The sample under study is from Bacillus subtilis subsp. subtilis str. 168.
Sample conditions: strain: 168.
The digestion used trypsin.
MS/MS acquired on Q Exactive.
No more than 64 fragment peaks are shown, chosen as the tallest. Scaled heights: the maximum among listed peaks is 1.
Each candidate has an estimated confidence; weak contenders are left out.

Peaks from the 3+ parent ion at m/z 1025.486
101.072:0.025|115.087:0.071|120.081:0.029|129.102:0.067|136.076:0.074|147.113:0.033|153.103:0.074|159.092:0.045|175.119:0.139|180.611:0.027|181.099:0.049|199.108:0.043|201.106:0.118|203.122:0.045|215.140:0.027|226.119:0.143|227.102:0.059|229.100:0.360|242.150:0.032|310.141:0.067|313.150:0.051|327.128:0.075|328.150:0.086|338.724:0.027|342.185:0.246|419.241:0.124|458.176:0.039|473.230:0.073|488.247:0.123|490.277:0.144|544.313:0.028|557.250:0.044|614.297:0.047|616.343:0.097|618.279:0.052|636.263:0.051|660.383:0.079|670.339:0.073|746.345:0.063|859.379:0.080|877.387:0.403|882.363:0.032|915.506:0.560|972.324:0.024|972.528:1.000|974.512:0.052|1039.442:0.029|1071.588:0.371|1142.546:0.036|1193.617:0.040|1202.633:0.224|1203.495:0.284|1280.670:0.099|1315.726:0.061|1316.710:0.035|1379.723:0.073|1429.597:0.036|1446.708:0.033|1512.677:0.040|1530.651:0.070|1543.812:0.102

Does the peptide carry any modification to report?
No modification to report.

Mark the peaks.
y1 +R: 175.119
y3 +PF: 419.241
y4 +A: 490.277
y6 +GI: 660.383
y9 +PGT: 915.506
y10 +G: 972.528
y11 +V: 1071.588
y12 +M: 1202.633
y13 +I: 1315.726
y15 +PM: 1543.812
b2 +TP: 199.108
b7: 746.345
b8 +M: 877.387
b2-H2O: 181.099
b3-NH3: 310.141
b8-H2O: 859.379
internal-MP-CO: 201.106
internal-PQ: 226.119
internal-PE: 227.102
internal-MP: 229.100
internal-GIA: 242.150
internal-PQS: 313.150
internal-PET: 328.150
internal-PMI: 342.185
immonium Q: 101.072
immonium F: 120.081

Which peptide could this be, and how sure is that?
TPQSGFQMPDDPETPMIMVGPGTGIAPFR, probability 0.90; else TPQSGFQMPNDPETPMIMVGPGTGIAPFR picked at isotope +1, probability 0.05
More than one peptide fits the precursor and some of the fragments.